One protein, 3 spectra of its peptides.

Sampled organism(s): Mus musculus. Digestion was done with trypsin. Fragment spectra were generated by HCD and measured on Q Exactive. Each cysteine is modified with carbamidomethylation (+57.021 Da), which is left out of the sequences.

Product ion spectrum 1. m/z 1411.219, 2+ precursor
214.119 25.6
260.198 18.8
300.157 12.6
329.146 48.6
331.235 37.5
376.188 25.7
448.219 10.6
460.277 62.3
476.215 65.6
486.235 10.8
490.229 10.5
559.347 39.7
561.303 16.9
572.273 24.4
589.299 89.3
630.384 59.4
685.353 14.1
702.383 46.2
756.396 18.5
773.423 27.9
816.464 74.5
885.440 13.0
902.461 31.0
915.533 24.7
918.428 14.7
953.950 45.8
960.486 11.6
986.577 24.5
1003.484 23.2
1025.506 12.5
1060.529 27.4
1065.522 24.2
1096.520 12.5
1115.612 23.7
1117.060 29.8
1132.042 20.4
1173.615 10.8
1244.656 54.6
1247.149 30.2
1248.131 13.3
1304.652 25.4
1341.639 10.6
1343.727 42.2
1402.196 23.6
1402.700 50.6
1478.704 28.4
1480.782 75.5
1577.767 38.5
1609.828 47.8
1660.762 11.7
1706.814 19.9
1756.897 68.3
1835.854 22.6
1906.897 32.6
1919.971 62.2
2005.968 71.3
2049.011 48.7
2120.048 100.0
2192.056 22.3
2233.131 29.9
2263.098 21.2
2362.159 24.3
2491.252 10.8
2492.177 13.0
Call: NVDFLIAEYFEHVEEAVWAVEALK
Match confidence: probable
Interpreted peaks: 2120.048 [y(18)]; 589.299 [b(5)]; 1480.782 [y(13)]; 816.464 [y(7)]; 2005.968 [b(17)]; 1756.897 [y(15)]; 476.215 [b(4)]; 460.277 [y(4)]; 1919.971 [y(16)]; 630.384 [y(6)]; 1244.656 [y(11)]; 1402.700 [precursor-NH3^2]; 2049.011 [y(17)]; 329.146 [b(3)]; 1609.828 [y(14)]; 702.383 [b(6)]; 953.950 [b(16)^2]; 1343.727 [y(12)]; 559.347 [y(5)]; 1577.767 [b(13)]; 331.235 [y(3)]; 1906.897 [b(16)]; 902.461 [b(8)]; 1247.149 [y(21)^2]; 2233.131 [y(19)]; 1117.060 [y(19)^2]; 1478.704 [b(12)]; 773.423 [b(7)]; 1060.529 [y(18)^2]; 376.188 [int. DFL]; 214.119 [b(2)]; 1304.652 [y(22)^2]; 915.533 [y(8)]; 986.577 [y(9)]; 572.273 [b(5)-NH3]; 2362.159 [b(20)]; 1065.522 [b(9)]; 1115.612 [y(10)]; 1402.196 [precursor-H2O^2]; 1003.484 [b(17)^2]; 1835.854 [b(15)]; 2192.056 [b(18)]; 2263.098 [b(19)]; 1132.042 [b(19)^2]; 1706.814 [b(14)]; 260.198 [y(2)]; 756.396 [b(7)-NH3]; 561.303 [a(5)]; 918.428 [b(15)^2]; 685.353 [b(6)-NH3]; 885.440 [b(8)-NH3]; 300.157 [int. EAV]; 1096.520 [b(18)^2]; 960.486 [y(16)^2]; 486.235 [int. EAVW]; 1173.615 [y(20)^2]; 1341.639 [b(11)]; 448.219 [a(4)]

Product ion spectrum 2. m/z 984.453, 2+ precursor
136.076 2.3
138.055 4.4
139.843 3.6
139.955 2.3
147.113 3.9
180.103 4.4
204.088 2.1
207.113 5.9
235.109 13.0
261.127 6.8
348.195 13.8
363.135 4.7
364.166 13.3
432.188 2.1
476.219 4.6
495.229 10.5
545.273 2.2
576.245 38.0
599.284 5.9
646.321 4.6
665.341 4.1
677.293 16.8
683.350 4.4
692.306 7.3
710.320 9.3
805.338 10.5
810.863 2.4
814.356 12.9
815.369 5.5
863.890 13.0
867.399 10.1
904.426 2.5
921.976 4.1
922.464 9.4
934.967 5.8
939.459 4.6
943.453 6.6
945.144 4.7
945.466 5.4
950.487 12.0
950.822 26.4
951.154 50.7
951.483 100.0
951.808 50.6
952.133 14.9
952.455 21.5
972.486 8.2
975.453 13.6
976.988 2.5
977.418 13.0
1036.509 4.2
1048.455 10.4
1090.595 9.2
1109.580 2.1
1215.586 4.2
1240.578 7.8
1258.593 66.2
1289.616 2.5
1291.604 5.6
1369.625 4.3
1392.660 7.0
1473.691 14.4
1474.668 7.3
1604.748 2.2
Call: AYLM(ox)SQPLAYHTPDCGK
Match confidence: confident
Interpreted peaks: 1258.593 [y(11)]; 576.245 [y(5)]; 952.455 [precursor-CH4SO^2]; 677.293 [y(6)]; 1473.691 [y(13)]; 348.195 [b(3)]; 975.453 [precursor-H2O^2]; 364.166 [y(3)]; 235.109 [b(2)]; 977.418 [y(8)]; 814.356 [y(7)]; 495.229 [b(4)]; 1048.455 [y(9)]; 867.399 [y(15)^2]; 710.320 [b(6)]; 1240.578 [y(11)-H2O]; 692.306 [b(6)-H2O]; 1392.660 [b(12)]; 261.127 [int. LM(ox)]; 207.113 [a(2)]; 1291.604 [b(11)]; 363.135 [int. M(ox)SQ]; 476.219 [int. LM(ox)SQ]; 646.321 [b(6)-CH4SO]; 683.350 [int. PLAYHT]; 1369.625 [y(12)-NH3]; 147.113 [y(1)]; 810.863 [y(14)^2]; 136.076 [imm Y]; 1604.748 [b(14)]

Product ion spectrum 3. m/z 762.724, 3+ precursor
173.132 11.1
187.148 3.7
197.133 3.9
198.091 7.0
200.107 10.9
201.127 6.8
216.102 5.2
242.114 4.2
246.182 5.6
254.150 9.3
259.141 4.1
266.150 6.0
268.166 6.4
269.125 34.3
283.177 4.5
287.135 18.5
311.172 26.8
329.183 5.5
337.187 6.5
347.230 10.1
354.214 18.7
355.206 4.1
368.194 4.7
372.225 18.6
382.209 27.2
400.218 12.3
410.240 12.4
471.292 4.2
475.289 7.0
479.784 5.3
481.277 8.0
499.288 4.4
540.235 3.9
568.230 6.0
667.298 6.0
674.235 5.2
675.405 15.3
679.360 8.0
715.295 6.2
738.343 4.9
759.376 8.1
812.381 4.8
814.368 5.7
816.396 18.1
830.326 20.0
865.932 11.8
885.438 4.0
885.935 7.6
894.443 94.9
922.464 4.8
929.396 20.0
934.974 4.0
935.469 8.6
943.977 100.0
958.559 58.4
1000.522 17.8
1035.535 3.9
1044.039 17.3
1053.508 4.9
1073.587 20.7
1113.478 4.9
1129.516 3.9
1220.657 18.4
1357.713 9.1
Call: AGASIVGVNCHFDPSVSLQTVK
Match confidence: confident
Interpreted peaks: 943.977 [y(17)^2]; 894.443 [y(16)^2]; 958.559 [y(9)]; 269.125 [b(4)-H2O]; 382.209 [b(5)-H2O]; 311.172 [int. SLQ-H2O]; 1073.587 [y(10)]; 372.225 [a(5)]; 287.135 [b(4)]; 1220.657 [y(11)]; 816.396 [y(14)^2]; 1000.522 [y(18)^2]; 1044.039 [y(19)^2]; 675.405 [y(6)]; 400.218 [b(5)]; 865.932 [y(15)^2]; 347.230 [y(3)]; 1357.713 [y(12)]; 935.469 [y(17)-NH3^2]; 759.376 [y(13)^2]; 481.277 [b(6)-H2O]; 679.360 [y(12)^2]; 885.935 [y(16)-NH3^2]; 475.289 [y(4)]; 246.182 [y(2)]; 329.183 [int. SLQ]; 479.784 [y(9)^2]; 499.288 [b(6)]; 471.292 [a(6)]; 259.141 [a(4)]; 934.974 [y(17)-H2O^2]; 885.438 [y(16)-H2O^2]

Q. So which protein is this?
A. Betaine--homocysteine S-methyltransferase 1 (Bhmt, O35490).

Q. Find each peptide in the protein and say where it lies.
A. NVDFLIAEYFEHVEEAVWAVEALK (152-175), AGASIVGVNCHFDPSVSLQTVK (208-229), AYLMSQPLAYHTPDCGK (242-258).

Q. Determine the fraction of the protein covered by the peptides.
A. The peptides include 63 of the 407 residues of the protein (15%).